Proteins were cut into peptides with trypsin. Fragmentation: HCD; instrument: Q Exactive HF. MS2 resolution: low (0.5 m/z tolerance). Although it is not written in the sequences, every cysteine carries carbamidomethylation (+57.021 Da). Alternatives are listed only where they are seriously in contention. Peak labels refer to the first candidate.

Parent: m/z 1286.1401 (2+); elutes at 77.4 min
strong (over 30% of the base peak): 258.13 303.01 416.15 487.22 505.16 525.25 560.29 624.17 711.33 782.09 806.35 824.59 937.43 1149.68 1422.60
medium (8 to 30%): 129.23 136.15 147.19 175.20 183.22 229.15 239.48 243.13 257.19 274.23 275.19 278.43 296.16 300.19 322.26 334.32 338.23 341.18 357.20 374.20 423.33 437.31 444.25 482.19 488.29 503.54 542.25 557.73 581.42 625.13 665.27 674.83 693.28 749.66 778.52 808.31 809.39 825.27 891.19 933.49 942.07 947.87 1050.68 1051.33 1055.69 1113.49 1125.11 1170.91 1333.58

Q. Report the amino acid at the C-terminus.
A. K, that is, lysine.

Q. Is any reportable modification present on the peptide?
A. Yes, as follows: acetylation on the N-terminus.

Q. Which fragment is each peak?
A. {"147.19": "y(1)", "374.20": "y(3)", "560.29": "y(5)", "1149.68": "y(10)", "303.01": "b(2)", "416.15": "b(3)", "487.22": "b(4)", "624.17": "b(5)", "711.33": "b(6)", "824.59": "b(7)", "937.43": "b(8)", "1050.68": "b(9)", "1422.60": "b(12)", "257.19": "y(2)-H2O", "258.13": "y(2)-NH3", "357.20": "y(3)-NH3", "542.25": "y(5)-H2O", "693.28": "b(6)-H2O", "806.35": "b(7)-H2O", "136.15": "immonium Y"}

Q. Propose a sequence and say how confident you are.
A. [+42.0106]-MELAHSLLLNEEAYNQLGEVQK
Posterior probability: 99%

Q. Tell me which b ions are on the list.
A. b2, b3, b4, b5, b6, b7, b8, b9 and b12.

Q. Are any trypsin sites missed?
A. There are none.

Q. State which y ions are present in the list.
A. y1, y3, y5 and y10.